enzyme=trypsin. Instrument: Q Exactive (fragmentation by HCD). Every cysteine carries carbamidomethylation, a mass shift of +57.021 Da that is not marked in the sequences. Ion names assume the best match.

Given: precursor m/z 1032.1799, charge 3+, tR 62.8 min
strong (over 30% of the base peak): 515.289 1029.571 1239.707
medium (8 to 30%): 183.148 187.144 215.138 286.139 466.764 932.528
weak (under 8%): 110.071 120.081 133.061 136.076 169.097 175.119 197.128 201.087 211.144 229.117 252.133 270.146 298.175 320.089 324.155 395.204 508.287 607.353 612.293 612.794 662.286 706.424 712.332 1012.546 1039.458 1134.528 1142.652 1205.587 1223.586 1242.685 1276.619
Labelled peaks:
y(9)	1029.57
y(9)^2+	515.29
y(11)	1239.71
internal PL-CO	183.15
a(2)	187.14
y(8)	932.53
b(2)	215.14
y(8)^2+	466.76
internal LDG	286.14
internal PL	211.14
y(1)	175.12
y(6)	706.42
b(3)-H2O	298.18
y(3)	395.20
y(5)	607.35
internal AE	201.09
y(4)	508.29
internal DGM[+15.9949]	320.09
imm. F	120.08
b(2)-H2O	197.13
b(12)	1223.59
b(13)-H2O	1276.62
y(9)-NH3	1012.55
b(10)	1039.46
internal DL	229.12
imm. Y	136.08
internal PPE	324.16
b(11)-H2O	1134.53
y(10)	1142.65
Proposed peptides: {"LTTFGTSESDLAAELDGM[+15.9949]PLPPEVVLGYR": "90%"}
Mods: oxidation on M18
Error: -1.2 ppm
Cleavages seen: 12 of 28
Measured neutral mass: 3093.518 Da